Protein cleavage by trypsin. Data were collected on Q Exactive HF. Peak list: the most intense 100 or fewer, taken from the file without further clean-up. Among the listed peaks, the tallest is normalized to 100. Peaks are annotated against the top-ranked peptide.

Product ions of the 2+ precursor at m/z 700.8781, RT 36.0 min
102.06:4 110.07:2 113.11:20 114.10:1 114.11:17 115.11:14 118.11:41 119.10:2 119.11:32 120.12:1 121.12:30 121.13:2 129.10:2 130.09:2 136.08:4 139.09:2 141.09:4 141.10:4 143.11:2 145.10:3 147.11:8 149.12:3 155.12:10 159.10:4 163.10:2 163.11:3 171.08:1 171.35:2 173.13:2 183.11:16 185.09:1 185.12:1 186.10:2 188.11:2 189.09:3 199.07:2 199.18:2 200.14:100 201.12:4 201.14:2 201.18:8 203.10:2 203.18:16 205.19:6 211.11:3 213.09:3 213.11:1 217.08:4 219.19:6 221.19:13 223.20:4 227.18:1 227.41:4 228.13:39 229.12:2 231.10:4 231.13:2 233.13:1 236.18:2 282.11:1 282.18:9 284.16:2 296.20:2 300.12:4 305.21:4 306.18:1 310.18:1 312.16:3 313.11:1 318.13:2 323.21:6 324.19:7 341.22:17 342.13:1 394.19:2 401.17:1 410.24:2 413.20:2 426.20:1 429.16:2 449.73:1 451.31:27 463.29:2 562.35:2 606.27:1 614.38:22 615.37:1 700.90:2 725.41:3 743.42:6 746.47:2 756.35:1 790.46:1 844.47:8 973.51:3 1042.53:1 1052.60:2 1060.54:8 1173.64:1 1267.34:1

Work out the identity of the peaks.
- 451.31: y1
- 614.38: y2
- 743.42: y3
- 844.47: y4
- 973.51: y5
- 1060.54: y6
- 1173.64: y7
- 228.13: b2
- 341.22: b3
- 725.41: y3-H2O
- 1042.53: y6-H2O
- 211.11: b2-NH3
- 323.21: b3-H2O
- 324.19: b3-NH3
- 410.24: b4-H2O
- 200.14: a2
- 173.13: internal-LS-CO
- 183.11: internal-LS-H2O
- 189.09: internal-SE-CO
- 199.07: internal-SE-H2O
- 199.18: internal-LL-CO
- 201.12: internal-LS
- 203.10: internal-ET-CO
- 213.09: internal-ET-H2O
- 217.08: internal-SE
- 227.18: internal-LL
- 231.10: internal-ET
- 300.12: internal-SET-H2O
- 318.13: internal-SET
- 102.06: imm. E
- 136.08: imm. Y
- 113.11: tag reporter
- 114.11: tag reporter
- 115.11: tag reporter
- 118.11: tag reporter
- 119.10: tag reporter
- 119.11: tag reporter
- 120.12: tag reporter
- 121.12: tag reporter
- 201.14: a2 isotope

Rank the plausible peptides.
NLLSETEYK(itraq8)
ID confidence: almost certain
Close rivals: n/a